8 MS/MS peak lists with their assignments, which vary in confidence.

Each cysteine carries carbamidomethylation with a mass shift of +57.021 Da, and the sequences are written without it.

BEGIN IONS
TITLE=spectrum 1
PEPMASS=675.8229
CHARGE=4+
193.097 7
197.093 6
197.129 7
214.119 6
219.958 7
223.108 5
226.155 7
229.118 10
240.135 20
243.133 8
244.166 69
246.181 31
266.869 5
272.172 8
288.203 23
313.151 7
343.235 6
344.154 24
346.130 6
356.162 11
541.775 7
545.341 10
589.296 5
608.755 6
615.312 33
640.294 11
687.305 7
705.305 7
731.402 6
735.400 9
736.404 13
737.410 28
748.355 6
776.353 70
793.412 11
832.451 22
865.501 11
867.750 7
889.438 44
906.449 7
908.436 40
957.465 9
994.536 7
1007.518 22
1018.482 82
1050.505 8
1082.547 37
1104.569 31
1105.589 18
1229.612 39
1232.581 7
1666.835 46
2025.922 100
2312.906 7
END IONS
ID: VGIFNCHGMGGNQVFSYTADKEIR, 0.90
Share of listed intensity explained: 25%
Peak identities:
* 1666.835 = y15-H2O
* 908.436 = y16++
* 1229.612 = y10
* 1082.547 = y9
* 615.312 = y10++
* 288.203 = y2
* 832.451 = y7
* 545.341 = y4
* 541.775 = y9++
* 731.402 = y6

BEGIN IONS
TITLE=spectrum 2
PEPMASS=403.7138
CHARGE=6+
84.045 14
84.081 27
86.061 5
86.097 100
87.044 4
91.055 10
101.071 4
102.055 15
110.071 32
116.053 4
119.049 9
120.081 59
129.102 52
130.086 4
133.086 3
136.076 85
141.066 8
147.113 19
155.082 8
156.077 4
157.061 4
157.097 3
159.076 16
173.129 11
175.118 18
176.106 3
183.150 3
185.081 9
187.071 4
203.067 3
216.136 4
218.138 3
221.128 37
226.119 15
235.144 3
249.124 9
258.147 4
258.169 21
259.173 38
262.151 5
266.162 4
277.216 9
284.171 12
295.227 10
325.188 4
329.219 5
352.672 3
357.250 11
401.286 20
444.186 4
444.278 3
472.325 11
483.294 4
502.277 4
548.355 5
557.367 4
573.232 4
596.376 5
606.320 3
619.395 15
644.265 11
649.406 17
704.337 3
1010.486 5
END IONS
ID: SKLPGIVAEGRDDLYVSDAFHK, 0.90
Share of listed intensity explained: 53%
Peak identities:
* 86.097 = imm L/I
* 136.076 = imm Y
* 120.081 = imm F
* 129.102 = y1-H2O
* 110.071 = imm H
* 84.081 = imm K-NH3
* 147.113 = y1
* 102.055 = imm E
* 84.045 = imm E-H2O
* 284.171 = y2
* 596.376 = b6
* 329.219 = b3
* 483.294 = b5
* 266.162 = y2-H2O
* 130.086 = y1-NH3
* 502.277 = y4
* 444.186 = internal-GRDD
* 216.136 = b2
* 704.337 = y6
* 352.672 = y6++

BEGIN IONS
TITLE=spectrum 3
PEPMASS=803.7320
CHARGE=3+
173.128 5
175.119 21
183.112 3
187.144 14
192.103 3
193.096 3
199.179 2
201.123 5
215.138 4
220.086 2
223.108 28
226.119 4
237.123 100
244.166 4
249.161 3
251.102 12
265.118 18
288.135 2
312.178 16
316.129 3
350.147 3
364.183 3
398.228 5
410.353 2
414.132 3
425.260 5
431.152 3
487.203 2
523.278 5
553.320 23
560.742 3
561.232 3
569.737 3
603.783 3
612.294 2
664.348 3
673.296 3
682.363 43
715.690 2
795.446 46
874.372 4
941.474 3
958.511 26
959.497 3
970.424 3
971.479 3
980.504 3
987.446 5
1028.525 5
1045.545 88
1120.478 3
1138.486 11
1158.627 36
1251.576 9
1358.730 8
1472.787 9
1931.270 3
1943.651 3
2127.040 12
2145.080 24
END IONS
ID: TYWEDNKNSLISYLEQIHR, 0.99
Share of listed intensity explained: 85%
Peak identities:
* 237.123 = a2
* 1045.545 = y8
* 795.446 = y6
* 682.363 = y5
* 1158.627 = y9
* 223.108 = internal-SY-CO
* 958.511 = y7
* 2145.080 = y17
* 553.320 = y4
* 175.119 = y1
* 265.118 = b2
* 312.178 = y2
* 251.102 = internal-SY
* 1138.486 = b9
* 1472.787 = y12
* 1251.576 = b10
* 1358.730 = y11
* 425.260 = y3
* 201.123 = internal-SL
* 173.128 = internal-SL-CO
* 398.228 = y6++
* 523.278 = y8++
* 1028.525 = y8-NH3
* 560.742 = b9-H2O++
* 971.479 = y16-NH3++
* 1120.478 = b9-H2O
* 561.232 = b9-NH3++
* 316.129 = internal-WE
* 569.737 = b9++
* 664.348 = y5-H2O
* 941.474 = y7-NH3
* 183.112 = internal-SL-H2O
* 288.135 = internal-WE-CO

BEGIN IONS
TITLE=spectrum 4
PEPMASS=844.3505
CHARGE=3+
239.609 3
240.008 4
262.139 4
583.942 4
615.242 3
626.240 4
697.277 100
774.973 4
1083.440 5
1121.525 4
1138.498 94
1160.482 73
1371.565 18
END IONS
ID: ACNCSGLGSKNEDPCFGPCICK, 0.60; none of these, 0.40
Peak identities:
* 697.277 = b13++
* 1138.498 = y9

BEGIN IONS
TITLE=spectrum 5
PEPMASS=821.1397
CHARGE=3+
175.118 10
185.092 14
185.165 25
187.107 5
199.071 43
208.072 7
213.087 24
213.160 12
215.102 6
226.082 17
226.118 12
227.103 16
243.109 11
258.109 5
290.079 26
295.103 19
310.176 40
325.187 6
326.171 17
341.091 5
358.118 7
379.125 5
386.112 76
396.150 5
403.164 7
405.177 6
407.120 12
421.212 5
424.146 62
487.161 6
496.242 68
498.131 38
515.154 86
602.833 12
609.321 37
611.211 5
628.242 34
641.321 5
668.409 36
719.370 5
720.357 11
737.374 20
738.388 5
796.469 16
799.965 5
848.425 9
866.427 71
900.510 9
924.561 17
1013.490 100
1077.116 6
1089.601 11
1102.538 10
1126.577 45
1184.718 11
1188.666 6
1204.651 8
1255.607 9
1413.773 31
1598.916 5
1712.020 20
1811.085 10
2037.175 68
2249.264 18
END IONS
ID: VLPDPEVISDLVFLKQPSPLVR, 0.90
Share of listed intensity explained: 19%
Peak identities:
* 2037.175 = y18
* 668.409 = y6
* 185.165 = a2
* 1712.020 = y15
* 2249.264 = y20
* 924.561 = y8
* 796.469 = y7
* 213.160 = b2
* 1184.718 = y10
* 1811.085 = y16
* 175.118 = y1
* 799.965 = y14++
* 1598.916 = y14

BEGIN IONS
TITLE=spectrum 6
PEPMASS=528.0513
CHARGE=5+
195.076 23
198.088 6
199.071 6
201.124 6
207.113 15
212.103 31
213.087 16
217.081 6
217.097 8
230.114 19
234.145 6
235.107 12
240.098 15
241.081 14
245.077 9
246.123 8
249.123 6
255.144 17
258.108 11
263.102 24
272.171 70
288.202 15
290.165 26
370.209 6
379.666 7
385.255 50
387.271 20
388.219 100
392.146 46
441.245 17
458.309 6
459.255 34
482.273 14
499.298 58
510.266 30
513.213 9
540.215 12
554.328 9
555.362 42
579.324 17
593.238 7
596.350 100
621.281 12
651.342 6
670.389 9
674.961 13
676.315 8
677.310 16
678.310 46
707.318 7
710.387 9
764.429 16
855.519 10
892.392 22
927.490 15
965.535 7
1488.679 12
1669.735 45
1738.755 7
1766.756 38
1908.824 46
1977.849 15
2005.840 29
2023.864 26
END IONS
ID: KPSQLSSFSWDNCDEGKDPAVIR, 0.90
Share of listed intensity explained: 11%
Peak identities:
* 555.362 = y5
* 387.271 = y3
* 441.245 = b4
* 1977.849 = y17-H2O
* 288.202 = y2
* 1488.679 = y13
* 670.389 = y6
* 710.387 = b7-H2O
* 554.328 = b5
* 458.309 = y4

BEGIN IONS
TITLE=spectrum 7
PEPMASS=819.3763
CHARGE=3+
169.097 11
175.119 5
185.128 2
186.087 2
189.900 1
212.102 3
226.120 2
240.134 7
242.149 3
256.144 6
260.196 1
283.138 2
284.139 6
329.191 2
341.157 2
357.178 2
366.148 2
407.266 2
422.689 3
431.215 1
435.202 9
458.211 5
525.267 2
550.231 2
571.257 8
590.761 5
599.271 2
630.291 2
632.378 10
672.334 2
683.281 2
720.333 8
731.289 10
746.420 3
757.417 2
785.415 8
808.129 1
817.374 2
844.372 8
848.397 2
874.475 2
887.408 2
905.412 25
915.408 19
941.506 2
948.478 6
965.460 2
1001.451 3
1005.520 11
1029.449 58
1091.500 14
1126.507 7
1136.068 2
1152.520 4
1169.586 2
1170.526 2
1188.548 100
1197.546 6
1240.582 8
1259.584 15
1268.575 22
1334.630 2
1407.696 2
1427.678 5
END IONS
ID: RGNAGDCLANPAAPWGQGIDMER, 0.99
Share of listed intensity explained: 83%
Peak identities:
* 1188.548 = y10
* 1029.449 = b10
* 905.412 = y8
* 1268.575 = b13
* 915.408 = b9
* 1259.584 = y11
* 1091.500 = y9
* 169.097 = internal-PA
* 731.289 = b7
* 435.202 = y3
* 720.333 = y6
* 1240.582 = a13
* 571.257 = b6
* 844.372 = b8
* 1126.507 = b11
* 240.134 = internal-PAA
* 284.139 = internal-PW
* 256.144 = internal-PW-CO
* 1197.546 = b12
* 458.211 = b9++
* 175.119 = y1
* 590.761 = b12-NH3++
* 1427.678 = y13
* 422.689 = b8++
* 1001.451 = a10
* 212.102 = internal-NP
* 550.231 = y4
* 630.291 = y11++
* 1170.526 = y10-H2O
* 186.087 = internal-NA
* 599.271 = b12++
* 283.138 = internal-ANP
* 366.148 = b7++
* 185.128 = internal-LA
* 887.408 = y8-H2O
* 848.397 = y7

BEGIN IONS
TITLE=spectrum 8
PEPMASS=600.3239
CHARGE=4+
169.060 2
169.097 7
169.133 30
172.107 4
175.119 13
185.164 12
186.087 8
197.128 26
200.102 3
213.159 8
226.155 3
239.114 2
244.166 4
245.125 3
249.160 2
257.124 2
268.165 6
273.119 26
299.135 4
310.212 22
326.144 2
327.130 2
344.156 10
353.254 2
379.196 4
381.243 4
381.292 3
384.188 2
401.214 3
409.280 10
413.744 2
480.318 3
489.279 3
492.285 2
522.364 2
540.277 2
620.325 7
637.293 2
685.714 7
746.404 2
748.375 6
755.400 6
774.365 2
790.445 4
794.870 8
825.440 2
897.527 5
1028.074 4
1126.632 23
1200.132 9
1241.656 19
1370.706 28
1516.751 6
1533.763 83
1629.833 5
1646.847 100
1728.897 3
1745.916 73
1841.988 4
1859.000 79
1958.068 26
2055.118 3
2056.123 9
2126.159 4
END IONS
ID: SGQAPVLVIYEDSKRPSGIPER, 0.99
Share of listed intensity explained: 86%
Peak identities:
* 1646.847 = y14
* 1533.763 = y13
* 1859.000 = y16
* 1745.916 = y15
* 169.133 = internal-PV-CO
* 1370.706 = y12
* 1958.068 = y17
* 197.128 = internal-PV
* 273.119 = b3
* 1126.632 = y10
* 310.212 = internal-PVL
* 1241.656 = y11
* 175.119 = y1
* 185.164 = internal-VL-CO
* 409.280 = internal-PVLV
* 344.156 = b4
* 213.159 = internal-VL
* 186.087 = internal-GQ
* 685.714 = y18+++
* 169.097 = internal-AP
* 268.165 = internal-APV
* 755.400 = y7
* 1629.833 = y14-NH3
* 2126.159 = y19
* 1841.988 = y16-NH3
* 172.107 = internal-QA-CO
* 401.214 = y3
* 200.102 = internal-QA
* 245.125 = a3
* 1728.897 = y15-NH3
* 2055.118 = y18
* 522.364 = internal-PVLVI
* 257.124 = internal-GQA
* 327.130 = b4-NH3
* 384.188 = y3-NH3
* 326.144 = b4-H2O
* 540.277 = b6

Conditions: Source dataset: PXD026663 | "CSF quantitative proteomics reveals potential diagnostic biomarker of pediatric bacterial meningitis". The sample derives from Homo sapiens. Label-free proteomics of cerebrospinal fluid from children with bacterial meningitis, viral meningitis and non-infected hospital controls. The aim is to find proteins that distinguish bacterial meningitis from the other groups as diagnostic biomarkers. Enzyme used for proteolysis: trypsin. What were the spectra measured on? Q Exactive. The software merged each recognised isotope cluster into one peak at charge 1.